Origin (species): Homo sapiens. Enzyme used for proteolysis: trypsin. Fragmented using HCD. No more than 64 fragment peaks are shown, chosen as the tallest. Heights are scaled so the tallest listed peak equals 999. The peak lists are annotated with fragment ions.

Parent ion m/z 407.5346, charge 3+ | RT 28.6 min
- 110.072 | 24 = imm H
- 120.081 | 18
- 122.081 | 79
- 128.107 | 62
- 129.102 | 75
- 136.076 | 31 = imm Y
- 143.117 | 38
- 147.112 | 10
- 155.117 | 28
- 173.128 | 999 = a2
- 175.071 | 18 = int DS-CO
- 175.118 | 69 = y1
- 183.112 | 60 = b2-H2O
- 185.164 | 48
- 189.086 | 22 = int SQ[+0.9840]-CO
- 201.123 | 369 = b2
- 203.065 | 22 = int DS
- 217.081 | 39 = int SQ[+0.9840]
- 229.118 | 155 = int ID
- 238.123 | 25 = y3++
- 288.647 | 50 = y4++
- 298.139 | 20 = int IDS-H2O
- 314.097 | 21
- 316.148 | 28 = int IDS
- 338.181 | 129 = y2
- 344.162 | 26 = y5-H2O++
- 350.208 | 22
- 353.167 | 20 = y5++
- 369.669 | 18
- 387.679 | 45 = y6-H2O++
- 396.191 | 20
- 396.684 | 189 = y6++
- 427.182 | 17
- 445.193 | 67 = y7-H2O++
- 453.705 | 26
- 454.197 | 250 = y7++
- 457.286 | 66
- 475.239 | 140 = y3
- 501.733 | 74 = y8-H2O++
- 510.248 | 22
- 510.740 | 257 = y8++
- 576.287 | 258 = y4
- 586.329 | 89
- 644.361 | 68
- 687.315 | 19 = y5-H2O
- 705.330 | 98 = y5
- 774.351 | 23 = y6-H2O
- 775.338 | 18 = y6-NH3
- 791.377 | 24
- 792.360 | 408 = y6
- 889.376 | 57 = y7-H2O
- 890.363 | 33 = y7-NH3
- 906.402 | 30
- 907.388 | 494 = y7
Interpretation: TVIDSQ[+0.9840]THYR 99%
Modifications: deamidation on Q6; Calculated mass: 1219.5833 Da; Bond coverage: 8 of 9; Taxon: Homo sapiens; Precursor neutral mass: 1219.582 Da